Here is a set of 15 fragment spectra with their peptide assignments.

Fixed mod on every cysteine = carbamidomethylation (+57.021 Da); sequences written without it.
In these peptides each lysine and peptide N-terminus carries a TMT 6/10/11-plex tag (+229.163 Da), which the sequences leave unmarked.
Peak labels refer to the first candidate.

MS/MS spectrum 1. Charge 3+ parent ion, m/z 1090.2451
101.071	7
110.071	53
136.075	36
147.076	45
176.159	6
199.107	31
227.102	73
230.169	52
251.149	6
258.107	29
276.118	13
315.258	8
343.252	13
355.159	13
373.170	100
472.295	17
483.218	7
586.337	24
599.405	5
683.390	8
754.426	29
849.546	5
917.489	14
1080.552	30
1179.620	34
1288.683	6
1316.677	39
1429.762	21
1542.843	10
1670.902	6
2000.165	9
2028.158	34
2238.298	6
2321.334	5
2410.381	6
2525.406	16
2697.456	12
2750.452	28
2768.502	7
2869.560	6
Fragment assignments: [(147.076, "y1 +Q"), (276.118, "y2 +E"), (373.170, "y3 +P"), (343.252, "b1 +I"), (472.295, "b2 +E"), (586.337, "b3 +N"), (683.390, "b4 +P"), (754.426, "b5 +A"), (917.489, "b6 +Y"), (1080.552, "b7 +Y"), (1179.620, "b8 +V"), (1316.677, "b9 +H"), (1429.762, "b10 +L"), (1542.843, "b11 +I"), (1670.902, "b12 +Q"), (2028.158, "b13 +K"), (2238.298, "b15 +PL"), (2410.381, "b17 +TA"), (2525.406, "b18 +D"), (2697.456, "b20 +GD"), (2768.502, "b21 +A"), (258.107, "y2-H2O"), (355.159, "y3-H2O"), (483.218, "y4-H2O"), (2321.334, "b16-H2O"), (315.258, "a1"), (1288.683, "a9"), (2000.165, "a13"), (199.107, "int. PE-CO"), (227.102, "int. PE"), (251.149, "int. HL"), (599.405, "int. IQK"), (101.071, "imm Q"), (110.071, "imm H"), (136.075, "imm Y"), (230.169, "intact tag")]
Proposed sequence: IENPAYYVHLIQKPLTADGDAQPEQ, probability 99%
PTMs: only the fixed ones
Theoretical neutral mass: 3267.7181 Da
Explained intensity: 95%
Cleavages seen: 21 of 24
Source protein: Glycine N-methyltransferase (NEMVEDRAFT_v1g173936, A7SSQ7)
Protein positions: 277-301
Protein's organism: Nematostella vectensis
Order taken from the database: P14-L15, T16-A17, G19-D20

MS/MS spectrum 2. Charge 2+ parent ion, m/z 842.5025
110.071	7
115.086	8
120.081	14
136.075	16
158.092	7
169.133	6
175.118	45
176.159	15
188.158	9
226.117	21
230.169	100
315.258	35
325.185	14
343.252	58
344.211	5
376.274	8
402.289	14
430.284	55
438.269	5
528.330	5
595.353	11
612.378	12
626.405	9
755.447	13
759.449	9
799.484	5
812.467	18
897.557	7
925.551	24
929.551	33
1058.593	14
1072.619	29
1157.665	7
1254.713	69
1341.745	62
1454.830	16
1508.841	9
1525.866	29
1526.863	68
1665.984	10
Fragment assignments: [(175.118, "y1 +R"), (612.378, "y5"), (759.449, "y6 +F"), (929.551, "y8 +GI"), (1058.593, "y9 +E"), (1157.665, "y10 +V"), (1254.713, "y11 +P"), (1341.745, "y12 +S"), (343.252, "b1 +L"), (430.284, "b2 +S"), (626.405, "b4 +PV"), (755.447, "b5 +E"), (812.467, "b6 +G"), (925.551, "b7 +I"), (1072.619, "b8 +F"), (158.092, "y1-NH3"), (595.353, "y5-NH3"), (315.258, "a1"), (402.289, "a2"), (897.557, "a7"), (226.117, "int. PQ"), (325.185, "int. PQV"), (438.269, "int. PQVL"), (120.081, "imm F"), (230.169, "intact tag")]
Proposed sequence: LSPVEGIFPQVLR, probability 99%
PTMs: only the fixed ones
Theoretical neutral mass: 1682.9922 Da
Explained intensity: 76%
Cleavages seen: 9 of 12
Source protein: Potassium channel domain-containing protein (NEMVEDRAFT_v1g196786, A7RGD8)
Protein positions: 81-93
Protein's organism: Nematostella vectensis
Order taken from the database: P9-L12

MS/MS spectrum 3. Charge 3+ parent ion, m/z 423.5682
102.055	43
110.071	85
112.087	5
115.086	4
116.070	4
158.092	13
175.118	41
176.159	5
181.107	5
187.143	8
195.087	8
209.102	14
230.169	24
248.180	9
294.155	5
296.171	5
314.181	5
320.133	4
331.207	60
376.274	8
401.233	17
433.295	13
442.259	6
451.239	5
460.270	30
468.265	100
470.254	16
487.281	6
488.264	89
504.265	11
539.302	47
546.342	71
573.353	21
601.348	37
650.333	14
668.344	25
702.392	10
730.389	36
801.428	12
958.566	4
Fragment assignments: [(175.118, "y1 +R"), (331.207, "y3 +GV"), (468.265, "y4 +H"), (539.302, "y5 +A"), (668.344, "y6 +E"), (401.233, "b3 +GGG"), (488.264, "b4 +S"), (601.348, "b5 +L"), (730.389, "b6 +E"), (801.428, "b7 +A"), (158.092, "y1-NH3"), (314.181, "y3-NH3"), (451.239, "y4-NH3"), (650.333, "y6-H2O"), (470.254, "b4-H2O"), (460.270, "a4"), (573.353, "a5"), (702.392, "a6"), (181.107, "int. AH-CO"), (195.087, "int. HG"), (209.102, "int. AH"), (294.155, "int. HGV"), (102.055, "imm E"), (110.071, "imm H"), (112.087, "imm R-NH3"), (230.169, "intact tag")]
Proposed sequence: GGGSLEAHGVR, probability 99%
PTMs: only the fixed ones
Theoretical neutral mass: 1267.6836 Da
Explained intensity: 83%
Cleavages seen: 7 of 10
Source protein: ABC transporter domain-containing protein (NEMVEDRAFT_v1g134819, A7SW56)
Protein positions: 284-294
Protein's organism: Nematostella vectensis
Order taken from the database: G1-G3, G9-V10

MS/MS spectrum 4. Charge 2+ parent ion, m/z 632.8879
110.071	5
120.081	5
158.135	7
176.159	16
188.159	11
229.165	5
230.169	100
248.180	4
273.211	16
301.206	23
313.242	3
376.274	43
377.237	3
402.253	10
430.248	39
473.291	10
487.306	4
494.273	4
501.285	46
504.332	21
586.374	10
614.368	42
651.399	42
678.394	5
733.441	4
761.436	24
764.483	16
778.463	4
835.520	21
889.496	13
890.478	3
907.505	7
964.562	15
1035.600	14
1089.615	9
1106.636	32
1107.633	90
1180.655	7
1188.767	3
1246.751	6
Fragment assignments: [(376.274, "y1 +K"), (504.332, "y2 +Q"), (651.399, "y3 +F"), (764.483, "y4 +I"), (835.520, "y5 +A"), (964.562, "y6 +E"), (301.206, "b1 +A"), (430.248, "b2 +E"), (501.285, "b3 +A"), (614.368, "b4 +I"), (761.436, "b5 +F"), (889.496, "b6 +Q"), (487.306, "y2-NH3"), (273.211, "a1"), (402.253, "a2"), (473.291, "a3"), (586.374, "a4"), (733.441, "a5"), (120.081, "imm F"), (230.169, "intact tag")]
Proposed sequence: AEAIFQK, probability 99%
PTMs: only the fixed ones
Theoretical neutral mass: 1263.7593 Da
Explained intensity: 68%
Cleavages seen: 6 of 6
Source protein: Integrin alpha-2 domain-containing protein (NEMVEDRAFT_v1g196726, A7RG71)
Protein positions: 600-606
Protein's organism: Nematostella vectensis
Order taken from the database: none

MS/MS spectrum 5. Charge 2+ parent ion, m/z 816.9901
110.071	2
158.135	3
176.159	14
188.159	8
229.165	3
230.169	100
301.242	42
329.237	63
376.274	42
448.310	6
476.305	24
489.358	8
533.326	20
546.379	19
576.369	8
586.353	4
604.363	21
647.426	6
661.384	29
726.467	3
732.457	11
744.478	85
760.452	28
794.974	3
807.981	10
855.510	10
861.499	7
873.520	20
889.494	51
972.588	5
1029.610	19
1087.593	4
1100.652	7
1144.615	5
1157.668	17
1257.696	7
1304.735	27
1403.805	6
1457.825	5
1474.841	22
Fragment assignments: [(376.274, "y1 +K"), (489.358, "y2 +L"), (546.379, "y3 +G"), (647.426, "y4 +T"), (744.478, "y5 +P"), (873.520, "y6 +E"), (972.588, "y7 +V"), (1029.610, "y8 +G"), (1100.652, "y9 +A"), (1157.668, "y10 +G"), (1304.735, "y11 +F"), (329.237, "b1 +V"), (476.305, "b2 +F"), (533.326, "b3 +G"), (604.363, "b4 +A"), (661.384, "b5 +G"), (760.452, "b6 +V"), (889.494, "b7 +E"), (1087.593, "b9 +PT"), (1144.615, "b10 +G"), (1257.696, "b11 +L"), (726.467, "y5-H2O"), (855.510, "y6-H2O"), (586.353, "b4-H2O"), (301.242, "a1"), (448.310, "a2"), (576.369, "a4"), (732.457, "a6"), (861.499, "a7"), (807.981, "parent-H2O 2+"), (230.169, "intact tag")]
Proposed sequence: VFGAGVEPTGLK, probability 99%
PTMs: only the fixed ones
Theoretical neutral mass: 1631.9652 Da
Explained intensity: 91%
Cleavages seen: 11 of 11
Source protein: Calponin-homology (CH) domain-containing protein (NEMVEDRAFT_v1g239614, A7RNL3)
Protein positions: 914-925
Protein's organism: Nematostella vectensis
Order taken from the database: none

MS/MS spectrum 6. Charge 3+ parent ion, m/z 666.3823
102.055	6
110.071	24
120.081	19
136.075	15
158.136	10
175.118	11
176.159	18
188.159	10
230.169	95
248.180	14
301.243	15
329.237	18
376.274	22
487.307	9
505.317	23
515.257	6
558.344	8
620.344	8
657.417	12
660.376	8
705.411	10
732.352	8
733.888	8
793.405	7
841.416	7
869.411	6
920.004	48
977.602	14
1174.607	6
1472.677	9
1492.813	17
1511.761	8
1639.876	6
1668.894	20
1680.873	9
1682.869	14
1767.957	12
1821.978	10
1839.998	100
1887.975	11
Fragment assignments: [(376.274, "y1 +K"), (505.317, "y2 +E"), (620.344, "y3 +D"), (977.602, "y4 +K"), (1668.894, "y10"), (329.237, "b1 +V"), (487.307, "b3 +GT"), (558.344, "b4 +A"), (705.411, "b5 +F"), (1492.813, "b9"), (301.243, "a1"), (660.376, "parent-H2O 3+"), (102.055, "imm E"), (120.081, "imm F"), (230.169, "intact tag")]
Proposed sequence: VGTAFWEKDEK, probability 99%
PTMs: only the fixed ones
Theoretical neutral mass: 1996.1238 Da
Explained intensity: 43%
Cleavages seen: 8 of 10
Source protein: Glutathione transferase (NEMVEDRAFT_v1g192646, A7SR87)
Protein positions: 106-116
Protein's organism: Nematostella vectensis
Order taken from the database: G2-T3, W6-E7

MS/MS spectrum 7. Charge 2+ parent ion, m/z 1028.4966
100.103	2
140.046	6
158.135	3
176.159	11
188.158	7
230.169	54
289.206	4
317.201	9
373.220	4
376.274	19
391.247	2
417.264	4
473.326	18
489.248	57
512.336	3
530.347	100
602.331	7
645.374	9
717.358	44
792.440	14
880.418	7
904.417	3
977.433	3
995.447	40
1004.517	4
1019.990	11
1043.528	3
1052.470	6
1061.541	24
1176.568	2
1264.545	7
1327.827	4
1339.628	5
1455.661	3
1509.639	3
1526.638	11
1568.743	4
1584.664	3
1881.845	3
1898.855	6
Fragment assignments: [(376.274, "y1 +K"), (473.326, "y2 +P"), (530.347, "y3 +G"), (645.374, "y4 +D"), (792.440, "y5 +F"), (1004.517, "y7 +PD"), (1061.541, "y8 +G"), (1176.568, "y9 +D"), (1339.628, "y10 +Y"), (317.201, "b1 +S"), (489.248, "b3 +GD"), (602.331, "b4 +I"), (717.358, "b5 +D"), (880.418, "b6 +Y"), (995.447, "b7 +D"), (1052.470, "b8 +G"), (1264.545, "b10 +PD"), (1526.638, "b12 +FD"), (512.336, "y3-H2O"), (1043.528, "y8-H2O"), (977.433, "b7-H2O"), (289.206, "a1"), (1019.990, "parent-NH3 2+"), (230.169, "intact tag")]
Proposed sequence: SGDIDYDGPDFDGPK, probability 99%
PTMs: only the fixed ones
Theoretical neutral mass: 2054.9839 Da
Explained intensity: 87%
Cleavages seen: 12 of 14
Source protein: Neuroblast differentiation-associated protein AHNAK-like (NEMVEDRAFT_v1g192832, A7SRT1)
Protein's organism: Nematostella vectensis
Order taken from the database: G2-D3, P9-D10

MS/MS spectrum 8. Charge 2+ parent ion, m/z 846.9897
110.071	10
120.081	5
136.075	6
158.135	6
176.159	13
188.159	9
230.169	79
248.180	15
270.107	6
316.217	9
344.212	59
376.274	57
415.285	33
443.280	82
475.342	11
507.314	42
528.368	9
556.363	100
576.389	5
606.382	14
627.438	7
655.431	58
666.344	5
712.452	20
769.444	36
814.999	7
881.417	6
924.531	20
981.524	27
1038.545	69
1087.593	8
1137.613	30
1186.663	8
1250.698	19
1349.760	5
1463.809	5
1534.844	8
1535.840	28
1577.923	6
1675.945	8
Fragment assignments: [(376.274, "y1 +K"), (507.314, "y2 +M"), (606.382, "y3 +V"), (769.444, "y4 +Y"), (981.524, "y6 +PD"), (1038.545, "y7 +G"), (1137.613, "y8 +V"), (1250.698, "y9 +L"), (1349.760, "y10 +V"), (344.212, "b1 +N"), (443.280, "b2 +V"), (556.363, "b3 +L"), (655.431, "b4 +V"), (712.452, "b5 +G"), (924.531, "b7 +PD"), (1087.593, "b8 +Y"), (1186.663, "b9 +V"), (316.217, "a1"), (415.285, "a2"), (528.368, "a3"), (627.438, "a4"), (270.107, "int. GPD"), (136.075, "imm Y"), (230.169, "intact tag")]
Proposed sequence: NVLVGPDYVMK, probability 99%
PTMs: only the fixed ones
Theoretical neutral mass: 1691.9686 Da
Explained intensity: 85%
Cleavages seen: 9 of 10
Order taken from the database: P6-D7

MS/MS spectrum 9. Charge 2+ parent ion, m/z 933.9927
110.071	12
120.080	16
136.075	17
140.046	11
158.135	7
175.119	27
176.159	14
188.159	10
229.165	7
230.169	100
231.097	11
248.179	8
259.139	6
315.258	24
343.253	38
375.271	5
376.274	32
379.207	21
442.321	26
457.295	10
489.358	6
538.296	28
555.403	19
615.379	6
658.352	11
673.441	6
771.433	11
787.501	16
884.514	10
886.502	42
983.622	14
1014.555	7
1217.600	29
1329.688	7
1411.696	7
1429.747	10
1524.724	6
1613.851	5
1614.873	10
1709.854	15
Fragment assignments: [(175.119, "y1 +R"), (538.296, "y4 +YVT"), (1524.724, "y13"), (343.253, "b1 +L"), (457.295, "b2 +N"), (1014.555, "b7"), (1329.688, "b10 +ISD"), (259.139, "y2-NH3"), (315.258, "a1"), (615.379, "a3"), (136.075, "imm Y"), (230.169, "intact tag")]
Proposed sequence: LNWNSLGISDYVTR, probability 90%
PTMs: only the fixed ones
Theoretical neutral mass: 1865.9839 Da
Explained intensity: 41%
Cleavages seen: 5 of 13
Source protein: AAA+ ATPase domain-containing protein (NEMVEDRAFT_v1g245829, A7SK91)
Protein positions: 603-616
Protein's organism: Nematostella vectensis
Order taken from the database: W3-G7, I8-D10, Y11-T13

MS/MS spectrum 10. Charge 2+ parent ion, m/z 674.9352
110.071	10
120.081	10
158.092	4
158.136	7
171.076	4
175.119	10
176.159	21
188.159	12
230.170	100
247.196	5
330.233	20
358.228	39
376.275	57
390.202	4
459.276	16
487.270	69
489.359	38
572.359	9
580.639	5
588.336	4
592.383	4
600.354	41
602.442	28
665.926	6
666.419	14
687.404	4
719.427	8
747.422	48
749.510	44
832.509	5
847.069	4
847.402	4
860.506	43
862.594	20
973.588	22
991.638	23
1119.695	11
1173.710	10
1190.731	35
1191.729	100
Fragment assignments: [(376.275, "y1 +K"), (489.359, "y2 +L"), (602.442, "y3 +L"), (749.510, "y4 +F"), (862.594, "y5 +I"), (991.638, "y6 +E"), (358.228, "b1 +Q"), (487.270, "b2 +E"), (600.354, "b3 +I"), (747.422, "b4 +F"), (860.506, "b5 +L"), (973.588, "b6 +L"), (330.233, "a1"), (459.276, "a2"), (572.359, "a3"), (719.427, "a4"), (832.509, "a5"), (665.926, "parent-H2O 2+"), (666.419, "parent-NH3 2+"), (390.202, "int. EIF"), (120.081, "imm F"), (230.170, "intact tag")]
Proposed sequence: QEIFLLK, probability 99%
PTMs: only the fixed ones
Theoretical neutral mass: 1347.8532 Da
Explained intensity: 72%
Cleavages seen: 6 of 6
Source protein: Ras GTPase-activating protein 1 (NEMVEDRAFT_v1g190378, A7SJB4)
Protein positions: 405-411
Protein's organism: Nematostella vectensis
Order taken from the database: none

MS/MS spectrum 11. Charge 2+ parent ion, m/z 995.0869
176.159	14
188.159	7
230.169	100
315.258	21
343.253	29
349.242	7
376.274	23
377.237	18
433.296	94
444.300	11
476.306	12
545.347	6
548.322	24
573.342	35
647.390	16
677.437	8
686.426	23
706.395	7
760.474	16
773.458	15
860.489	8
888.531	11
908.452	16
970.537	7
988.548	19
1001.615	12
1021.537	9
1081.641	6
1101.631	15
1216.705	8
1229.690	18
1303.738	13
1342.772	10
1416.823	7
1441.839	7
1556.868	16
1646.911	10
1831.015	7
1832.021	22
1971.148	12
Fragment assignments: [(376.274, "y1 +K"), (433.296, "y2 +G"), (548.322, "y3 +D"), (647.390, "y4 +V"), (760.474, "y5 +L"), (888.531, "y6 +Q"), (1001.615, "y7 +L"), (1216.705, "y9 +SQ"), (1303.738, "y10 +S"), (1416.823, "y11 +L"), (1646.911, "y13 +TE"), (343.253, "b1 +I"), (444.300, "b2 +T"), (573.342, "b3 +E"), (686.426, "b4 +L"), (773.458, "b5 +S"), (860.489, "b6 +S"), (988.548, "b7 +Q"), (1101.631, "b8 +L"), (1229.690, "b9 +Q"), (1342.772, "b10 +L"), (1441.839, "b11 +V"), (1556.868, "b12 +D"), (970.537, "b7-H2O"), (315.258, "a1"), (545.347, "a3"), (230.169, "intact tag")]
Proposed sequence: ITELSSQLQLVDGK, probability 99%
PTMs: only the fixed ones
Theoretical neutral mass: 1988.1560 Da
Explained intensity: 80%
Cleavages seen: 13 of 13
Source protein: Protein phosphatase 1 regulatory subunit 21 (NEMVEDRAFT_v1g165225, A7S1B5)
Protein positions: 662-675
Protein's organism: Nematostella vectensis
Order taken from the database: none

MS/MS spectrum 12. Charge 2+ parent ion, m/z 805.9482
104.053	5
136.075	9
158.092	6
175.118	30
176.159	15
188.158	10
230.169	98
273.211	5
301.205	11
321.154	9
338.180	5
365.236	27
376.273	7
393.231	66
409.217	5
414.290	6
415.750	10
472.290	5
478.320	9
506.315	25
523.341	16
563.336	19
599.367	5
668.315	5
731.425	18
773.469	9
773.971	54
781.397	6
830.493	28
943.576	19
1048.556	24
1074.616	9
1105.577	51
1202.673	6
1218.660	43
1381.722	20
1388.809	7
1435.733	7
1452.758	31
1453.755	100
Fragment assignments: [(175.118, "y1 +R"), (338.180, "y2 +Y"), (409.217, "y3 +A"), (668.315, "y5 +MQ"), (781.397, "y6 +L"), (1048.556, "y9 +PAV"), (1105.577, "y10 +G"), (1218.660, "y11 +L"), (393.231, "b1 +Y"), (506.315, "b2 +L"), (563.336, "b3 +G"), (731.425, "b5 +PA"), (830.493, "b6 +V"), (943.576, "b7 +L"), (1074.616, "b8 +M"), (1202.673, "b9 +Q"), (158.092, "y1-NH3"), (321.154, "y2-NH3"), (365.236, "a1"), (478.320, "a2"), (104.053, "imm M"), (136.075, "imm Y"), (230.169, "intact tag")]
Proposed sequence: YLGPAVLMQAYR, probability 99%
PTMs: only the fixed ones
Theoretical neutral mass: 1609.8853 Da
Explained intensity: 62%
Cleavages seen: 10 of 11
Source protein: Succinate dehydrogenase [ubiquinone] iron-sulfur subunit, mitochondrial (NEMVEDRAFT_v1g181975, A7RU24)
Protein positions: 207-218
Protein's organism: Nematostella vectensis
Order taken from the database: P4-A5

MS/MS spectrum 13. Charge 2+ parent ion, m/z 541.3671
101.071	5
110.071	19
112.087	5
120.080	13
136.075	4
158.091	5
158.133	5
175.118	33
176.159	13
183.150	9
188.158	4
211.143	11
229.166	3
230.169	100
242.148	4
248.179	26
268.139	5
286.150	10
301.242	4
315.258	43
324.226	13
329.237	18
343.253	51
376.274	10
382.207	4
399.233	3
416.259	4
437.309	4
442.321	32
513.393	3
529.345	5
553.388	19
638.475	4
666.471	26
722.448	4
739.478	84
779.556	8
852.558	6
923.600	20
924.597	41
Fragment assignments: [(175.118, "y1 +R"), (416.259, "y3 +LQ"), (529.345, "y4 +L"), (739.478, "y6 +PL"), (343.253, "b1 +I"), (553.388, "b3 +PL"), (666.471, "b4 +L"), (779.556, "b5 +L"), (158.091, "y1-NH3"), (286.150, "y2-NH3"), (399.233, "y3-NH3"), (722.448, "y6-NH3"), (315.258, "a1"), (638.475, "a4"), (183.150, "int. PL-CO"), (211.143, "int. PL"), (242.148, "int. LQ"), (324.226, "int. PLL"), (437.309, "int. PLLL"), (101.071, "imm Q"), (112.087, "imm R-NH3"), (230.169, "intact tag")]
Proposed sequence: IPLLLQR, probability 98%
PTMs: only the fixed ones
Theoretical neutral mass: 1080.7222 Da
Explained intensity: 66%
Cleavages seen: 5 of 6
Source protein: Long-chain-fatty-acid--CoA ligase (NEMVEDRAFT_v1g239941, A7RQC0)
Protein positions: 194-200
Protein's organism: Nematostella vectensis
Order taken from the database: P2-L3

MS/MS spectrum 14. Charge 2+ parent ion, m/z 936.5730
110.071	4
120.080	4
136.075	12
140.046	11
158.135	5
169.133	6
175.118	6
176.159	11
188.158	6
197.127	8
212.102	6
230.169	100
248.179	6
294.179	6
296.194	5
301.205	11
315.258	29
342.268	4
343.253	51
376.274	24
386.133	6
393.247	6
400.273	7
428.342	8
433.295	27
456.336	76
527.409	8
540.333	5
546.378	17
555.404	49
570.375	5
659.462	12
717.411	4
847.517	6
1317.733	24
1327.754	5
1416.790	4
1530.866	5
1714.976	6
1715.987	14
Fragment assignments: [(376.274, "y1 +K"), (433.295, "y2 +G"), (546.378, "y3 +I"), (659.462, "y4 +I"), (847.517, "y6 +GM"), (1317.733, "y11"), (1416.790, "y12 +V"), (343.253, "b1 +I"), (456.336, "b2 +I"), (555.404, "b3 +V"), (315.258, "a1"), (428.342, "a2"), (527.409, "a3"), (169.133, "int. VP-CO"), (197.127, "int. VP"), (212.102, "int. PN"), (230.169, "intact tag")]
Proposed sequence: IIVPNSTAGMIIGK, probability 99%
PTMs: only the fixed ones
Theoretical neutral mass: 1871.1320 Da
Explained intensity: 75%
Cleavages seen: 8 of 13
Source protein: K Homology domain-containing protein (NEMVEDRAFT_v1g190891, A7SKT2)
Protein positions: 141-154
Protein's organism: Nematostella vectensis
Order taken from the database: P4-A8, G9-M10

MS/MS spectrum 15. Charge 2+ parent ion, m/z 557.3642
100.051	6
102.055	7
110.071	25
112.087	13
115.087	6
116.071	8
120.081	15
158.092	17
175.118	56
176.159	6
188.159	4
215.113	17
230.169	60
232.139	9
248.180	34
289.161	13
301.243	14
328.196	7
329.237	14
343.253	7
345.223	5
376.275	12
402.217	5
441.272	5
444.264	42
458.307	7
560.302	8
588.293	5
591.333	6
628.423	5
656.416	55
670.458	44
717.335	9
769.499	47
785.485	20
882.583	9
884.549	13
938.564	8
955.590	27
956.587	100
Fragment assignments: [(175.118, "y1 +R"), (232.139, "y2 +G"), (345.223, "y3 +L"), (458.307, "y4 +L"), (670.458, "y6 +LV"), (785.485, "y7 +D"), (329.237, "b1 +V"), (444.264, "b2 +D"), (656.416, "b4 +LV"), (769.499, "b5 +L"), (882.583, "b6 +L"), (158.092, "y1-NH3"), (215.113, "y2-NH3"), (328.196, "y3-NH3"), (301.243, "a1"), (628.423, "a4"), (441.272, "int. DLVL"), (112.087, "imm R-NH3"), (230.169, "intact tag")]
Proposed sequence: VDLVLLGR, probability 99%
PTMs: only the fixed ones
Theoretical neutral mass: 1112.7120 Da
Explained intensity: 58%
Cleavages seen: 6 of 7
Source protein: Tudor domain-containing protein (NEMVEDRAFT_v1g245679, A7SJJ0)
Protein positions: 617-624
Protein's organism: Nematostella vectensis
Order taken from the database: L3-V4

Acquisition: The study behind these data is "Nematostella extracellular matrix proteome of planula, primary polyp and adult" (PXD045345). Species sampled: Nematostella vectensis. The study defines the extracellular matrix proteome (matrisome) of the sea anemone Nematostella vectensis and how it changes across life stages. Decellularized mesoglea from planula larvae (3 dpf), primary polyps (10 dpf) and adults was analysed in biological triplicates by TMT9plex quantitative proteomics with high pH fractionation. Digest: trypsin. Measurements were performed with Q Exactive as the instrument.